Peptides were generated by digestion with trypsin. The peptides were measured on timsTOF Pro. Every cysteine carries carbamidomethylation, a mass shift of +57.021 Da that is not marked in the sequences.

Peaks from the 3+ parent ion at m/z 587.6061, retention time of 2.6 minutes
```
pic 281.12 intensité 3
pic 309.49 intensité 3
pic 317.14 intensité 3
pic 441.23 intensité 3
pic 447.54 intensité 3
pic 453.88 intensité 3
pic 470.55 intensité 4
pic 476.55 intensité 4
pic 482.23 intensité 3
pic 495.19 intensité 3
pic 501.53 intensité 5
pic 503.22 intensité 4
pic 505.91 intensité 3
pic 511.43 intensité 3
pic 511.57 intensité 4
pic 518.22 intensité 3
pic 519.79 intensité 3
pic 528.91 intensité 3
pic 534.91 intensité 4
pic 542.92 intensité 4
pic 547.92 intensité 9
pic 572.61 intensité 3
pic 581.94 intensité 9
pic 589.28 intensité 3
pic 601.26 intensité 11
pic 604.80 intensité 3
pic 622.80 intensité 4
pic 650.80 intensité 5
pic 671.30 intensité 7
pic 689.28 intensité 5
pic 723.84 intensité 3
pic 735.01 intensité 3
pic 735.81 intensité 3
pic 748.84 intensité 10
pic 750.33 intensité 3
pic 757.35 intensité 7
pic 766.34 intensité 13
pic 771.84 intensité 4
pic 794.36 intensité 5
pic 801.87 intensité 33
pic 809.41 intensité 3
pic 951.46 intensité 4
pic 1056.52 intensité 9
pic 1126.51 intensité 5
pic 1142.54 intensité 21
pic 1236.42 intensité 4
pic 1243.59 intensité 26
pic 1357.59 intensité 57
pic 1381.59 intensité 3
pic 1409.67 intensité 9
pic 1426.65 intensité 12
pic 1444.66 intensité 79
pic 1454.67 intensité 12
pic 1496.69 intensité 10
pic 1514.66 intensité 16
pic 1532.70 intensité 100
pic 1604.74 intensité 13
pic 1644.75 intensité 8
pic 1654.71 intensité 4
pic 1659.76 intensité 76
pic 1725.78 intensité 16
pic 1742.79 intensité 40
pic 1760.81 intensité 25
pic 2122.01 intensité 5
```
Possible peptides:
1) TGASSNTSSSSRAYAASR	very likely
Mods: none
Chemical formula: C68H113N25O30
Theoretical neutral mass: 1759.8085 Da
Matched intensity: 53%
Measured neutral mass: 1759.796 Da
Residues the ladder does not order: S5-N6, S11-Y14, S17-R18
Fragment assignments:
| m/z | ion |
|---|---|
| 1444.66 | y14 |
| 1659.76 | y17 |
| 1357.59 | b14 |
| 801.87 | y16++ |
| 1243.59 | y12 |
| 1760.81 | precursor |
| 1142.54 | y11 |
| 1514.66 | y15-NH3 |
| 766.34 | y15++ |
| 1426.65 | y14-H2O |
| 601.26 | b7-H2O |
| 581.94 | precursor-NH3+++ |
| 757.35 | y15-H2O++ |
| 689.28 | b8-NH3 |
| 951.46 | y9-NH3 |
| 750.33 | b16++ |
| 317.14 | b4 |
| 518.22 | b6 |
| 441.23 | y8++ |